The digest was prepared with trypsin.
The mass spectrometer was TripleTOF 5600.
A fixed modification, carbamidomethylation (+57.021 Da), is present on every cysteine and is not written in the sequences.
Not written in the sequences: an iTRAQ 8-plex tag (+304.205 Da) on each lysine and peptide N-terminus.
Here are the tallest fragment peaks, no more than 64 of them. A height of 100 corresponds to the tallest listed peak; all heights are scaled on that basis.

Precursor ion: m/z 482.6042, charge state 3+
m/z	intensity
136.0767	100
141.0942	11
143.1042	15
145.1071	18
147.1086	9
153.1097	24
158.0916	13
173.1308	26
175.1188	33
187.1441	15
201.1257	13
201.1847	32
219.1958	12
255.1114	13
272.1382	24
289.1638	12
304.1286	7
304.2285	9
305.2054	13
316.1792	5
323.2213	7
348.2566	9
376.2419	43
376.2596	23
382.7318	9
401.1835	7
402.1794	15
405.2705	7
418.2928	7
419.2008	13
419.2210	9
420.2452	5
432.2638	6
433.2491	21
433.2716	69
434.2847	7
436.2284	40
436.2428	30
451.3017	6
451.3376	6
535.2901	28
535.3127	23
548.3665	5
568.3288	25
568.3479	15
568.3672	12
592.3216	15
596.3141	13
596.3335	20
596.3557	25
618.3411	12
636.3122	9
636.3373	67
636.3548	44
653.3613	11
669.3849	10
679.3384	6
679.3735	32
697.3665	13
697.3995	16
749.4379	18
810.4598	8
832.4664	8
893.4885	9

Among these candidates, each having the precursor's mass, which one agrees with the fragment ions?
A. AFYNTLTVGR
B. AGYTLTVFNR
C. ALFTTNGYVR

Answer: B

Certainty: high
Peak labels: {"175.1188": "y1+ +R", "289.1638": "y2+ +N", "436.2284": "y3+ +F", "535.2901": "y4+ +V", "636.3548": "y5+ +T", "749.4379": "y6+ +L", "376.2419": "b1+ +A", "433.2716": "b2+ +G", "596.3335": "b3+ +Y", "697.3665": "b4+ +T", "810.4598": "b5+ +L", "158.0916": "y1-NH3+", "272.1382": "y2-NH3+", "419.2008": "y3-NH3+", "618.3411": "y5-H2O+", "832.4664": "y7-H2O+", "679.3735": "b4-H2O+", "893.4885": "b6-H2O+", "348.2566": "a1+", "405.2705": "a2+", "568.3479": "a3+", "669.3849": "a4+", "173.1308": "internal-TV-CO", "201.1257": "internal-TV", "136.0767": "Y immonium"}